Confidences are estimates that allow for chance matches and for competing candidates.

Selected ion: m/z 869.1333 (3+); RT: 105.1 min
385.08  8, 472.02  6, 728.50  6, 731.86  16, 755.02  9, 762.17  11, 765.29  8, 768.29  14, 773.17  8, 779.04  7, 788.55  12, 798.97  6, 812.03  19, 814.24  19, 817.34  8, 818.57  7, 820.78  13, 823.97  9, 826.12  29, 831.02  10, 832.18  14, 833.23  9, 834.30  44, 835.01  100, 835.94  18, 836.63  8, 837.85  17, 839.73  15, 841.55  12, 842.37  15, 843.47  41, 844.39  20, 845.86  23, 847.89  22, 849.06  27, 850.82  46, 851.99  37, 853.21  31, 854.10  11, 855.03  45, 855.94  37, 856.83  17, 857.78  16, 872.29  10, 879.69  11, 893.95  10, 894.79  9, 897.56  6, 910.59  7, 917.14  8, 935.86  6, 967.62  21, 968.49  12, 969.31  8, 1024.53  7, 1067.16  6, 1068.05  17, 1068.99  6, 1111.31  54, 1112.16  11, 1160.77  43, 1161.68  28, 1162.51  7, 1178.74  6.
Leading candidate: [+57.0215]-DLVSSLTSGLLTIGDRFGGALDAAAK, very low, 25% / D[+57.0215]LVSSLTSGLLTIGDRFGGALDAAAK, very low, 10%
The fragments leave the site open.
Precursor neutral mass: 2604.378 Da
Fragment annotation (best match): 385.08 b3, 731.86 y15 2+, 765.29 b15 2+, 788.55 y16 2+, 812.03 y25 3+, 842.37 b8-H2O, 843.47 b16 2+, 967.62 y20 2+, 1068.05 y22 2+, 1111.31 y23 2+, 1160.77 y24 2+

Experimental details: The proteins had been digested by trypsin. Method used for fragmentation: CID. MS2 resolution: low (0.5 m/z tolerance).